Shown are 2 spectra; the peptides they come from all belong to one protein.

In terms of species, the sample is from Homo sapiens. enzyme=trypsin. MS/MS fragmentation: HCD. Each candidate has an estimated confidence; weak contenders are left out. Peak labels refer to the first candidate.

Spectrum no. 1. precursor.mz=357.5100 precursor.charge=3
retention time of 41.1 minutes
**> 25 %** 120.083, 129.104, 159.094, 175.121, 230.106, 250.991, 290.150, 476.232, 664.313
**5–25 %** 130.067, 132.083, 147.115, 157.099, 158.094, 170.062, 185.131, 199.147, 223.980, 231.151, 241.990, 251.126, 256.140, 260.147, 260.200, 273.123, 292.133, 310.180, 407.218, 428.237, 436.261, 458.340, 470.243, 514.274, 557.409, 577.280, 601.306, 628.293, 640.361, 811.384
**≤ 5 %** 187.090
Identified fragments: Imm-F = 120.083; y1-NH3+ = 158.094; Imm-W = 159.094; y1+ = 175.121; y3-NH3++ = 230.106; b2+ = 260.147; y2-NH3+ = 273.123; y2+ = 290.150; b3+ = 407.218; y7++ = 470.243; y3+ = 476.232; y4+ = 577.280; y5+ = 664.313; y6+ = 811.384
Putative IDs:
#1 MKFSTWDR	99%

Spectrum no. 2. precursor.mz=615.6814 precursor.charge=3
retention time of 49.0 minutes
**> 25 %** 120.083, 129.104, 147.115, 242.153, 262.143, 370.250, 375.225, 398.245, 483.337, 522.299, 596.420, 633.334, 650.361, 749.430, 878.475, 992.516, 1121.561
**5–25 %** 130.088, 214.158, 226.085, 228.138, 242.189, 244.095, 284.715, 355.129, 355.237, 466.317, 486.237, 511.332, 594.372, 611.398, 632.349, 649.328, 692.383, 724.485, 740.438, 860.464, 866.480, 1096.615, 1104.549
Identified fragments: Imm-F = 120.083; y1-H2O+ = 129.104; y1-NH3+ = 130.088; y1+ = 147.115; int. QL-CO = 214.158; int. EN-H2O = 226.085; int. VQ = 228.138; int. QL = 242.153; b2+ = 242.189; int. EN = 244.095; y2+ = 262.143; int. QLL = 355.237; b3+ = 370.250; y3+ = 375.225; b4+ = 483.337; y4+ = 522.299; b5+ = 596.420; y5-H2O+ = 632.349; y5-NH3+ = 633.334; y5+ = 650.361; b6+ = 724.485; y6+ = 749.430; y7-H2O+ = 860.464; y14++ = 866.480; y7+ = 878.475; y8+ = 992.516; b9+ = 1096.615; y9+ = 1121.561
Putative IDs:
#1 IKQLLQENEVQFLDK	99%

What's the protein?
Fibrinogen-like protein 1 (FGL1, Q08830).

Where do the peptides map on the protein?
IKQLLQENEVQFLDK (51-65), MKFSTWDR (232-239).

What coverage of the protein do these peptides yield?
7% of the protein: 23 of 312 residues.